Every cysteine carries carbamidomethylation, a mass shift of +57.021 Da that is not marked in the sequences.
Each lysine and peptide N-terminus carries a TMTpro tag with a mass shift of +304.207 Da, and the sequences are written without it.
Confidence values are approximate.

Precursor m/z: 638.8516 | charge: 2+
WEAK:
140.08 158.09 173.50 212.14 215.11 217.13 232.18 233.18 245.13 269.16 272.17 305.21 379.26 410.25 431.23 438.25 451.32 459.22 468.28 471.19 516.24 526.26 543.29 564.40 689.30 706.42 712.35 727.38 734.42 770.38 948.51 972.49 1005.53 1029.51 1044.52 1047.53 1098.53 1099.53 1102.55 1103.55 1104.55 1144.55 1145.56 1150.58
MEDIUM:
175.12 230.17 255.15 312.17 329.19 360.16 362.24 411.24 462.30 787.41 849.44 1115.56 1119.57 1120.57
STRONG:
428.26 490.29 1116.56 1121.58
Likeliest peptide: GQPFDVGPR - near certain, 99%
PTMs: only the fixed ones | Molecular formula: C51[13C]7H90N14[15N]2O16 | Precursor mass error: -0.8 ppm | Share of listed intensity explained: 62% | From protein: Mitogen-activated protein kinase 3 (Mapk3, P21708) | Species: Rattus norvegicus
What each peak is:
* 158.09 = y1-NH3
* 175.12 = y1
* 217.13 = int(PF-CO)
* 245.13 = int(PF)
* 255.15 = y2-NH3
* 272.17 = y2
* 305.21 = intact tag
* 312.17 = y3-NH3
* 329.19 = y3
* 360.16 = int(PFD)
* 362.24 = b1
* 410.25 = y4-H2O
* 411.24 = y4-NH3
* 428.26 = y4
* 459.22 = int(PFDV)
* 462.30 = a2
* 490.29 = b2
* 516.24 = int(PFDVG)
* 526.26 = y5-NH3
* 543.29 = y5
* 706.42 = a4
* 734.42 = b4
* 770.38 = y7-NH3
* 787.41 = y7
* 849.44 = b5
* 948.51 = b6
* 1005.53 = b7

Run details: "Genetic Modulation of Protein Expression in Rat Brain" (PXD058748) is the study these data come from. Material from Rattus norvegicus was analysed. The enzyme used for digestion was trypsin. Precursors were fragmented using HCD; instrument: Orbitrap Fusion.